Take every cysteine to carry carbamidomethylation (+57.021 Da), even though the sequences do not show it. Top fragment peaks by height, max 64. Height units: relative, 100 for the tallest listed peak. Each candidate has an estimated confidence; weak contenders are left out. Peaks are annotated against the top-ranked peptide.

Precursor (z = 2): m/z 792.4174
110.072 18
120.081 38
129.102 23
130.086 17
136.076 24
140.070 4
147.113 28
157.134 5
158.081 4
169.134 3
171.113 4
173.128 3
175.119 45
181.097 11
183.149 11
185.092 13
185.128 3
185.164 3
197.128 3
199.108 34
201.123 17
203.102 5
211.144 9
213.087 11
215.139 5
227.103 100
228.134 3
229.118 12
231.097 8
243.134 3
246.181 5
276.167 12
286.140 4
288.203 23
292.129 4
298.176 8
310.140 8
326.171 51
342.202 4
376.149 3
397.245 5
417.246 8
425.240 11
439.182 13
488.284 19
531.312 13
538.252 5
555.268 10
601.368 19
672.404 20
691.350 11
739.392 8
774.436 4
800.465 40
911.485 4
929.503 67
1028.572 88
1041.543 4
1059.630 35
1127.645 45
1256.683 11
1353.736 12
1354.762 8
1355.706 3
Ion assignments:
175.119: y1 +R
288.203: y2 +L
417.246: y3 +E
488.284: y4 +A
601.368: y5 +L
672.404: y6 +A
800.465: y7 +Q
929.503: y8 +E
1028.572: y9 +V
1127.645: y10 +V
1256.683: y11 +E
1353.736: y12 +P
231.097: b2 +ET
213.087: b2-H2O
310.140: b3-H2O
439.182: b4-H2O
538.252: b5-H2O
203.102: a2
157.134: internal AL-CO
171.113: internal TP-CO
181.097: internal TP-H2O
185.128: internal AL
199.108: internal TP
201.123: internal EV-CO
215.139: internal EL-CO
227.103: internal PE
229.118: internal EV
243.134: internal EL
326.171: internal PEV
425.240: internal PEVV
First choice: ETPEVVEQALAELR
Estimated confidence: 99%
Molecular formula: C68H114N18O25
Monoisotopic mass: 1582.8203 Da
Precursor error: -0.0 ppm
Matched intensity: 67%
Bonds covered: 12 of 13
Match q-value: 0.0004

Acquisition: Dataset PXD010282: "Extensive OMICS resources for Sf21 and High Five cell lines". Organisms in this study: Spodoptera frugiperda and Trichoplusia ni. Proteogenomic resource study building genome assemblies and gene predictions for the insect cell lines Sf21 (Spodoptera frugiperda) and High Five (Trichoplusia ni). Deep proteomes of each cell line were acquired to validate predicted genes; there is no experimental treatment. Experimental condition: strain: Sf21; material: cells; extract: tryptic peptides, high pH reversed-phase prefractionated; method: MaxQuant Andromeda peak list, HCD FTMS. The peptides result from digestion with trypsin. Where isotope peaks gave a fragment's charge, it was converted to its singly charged m/z.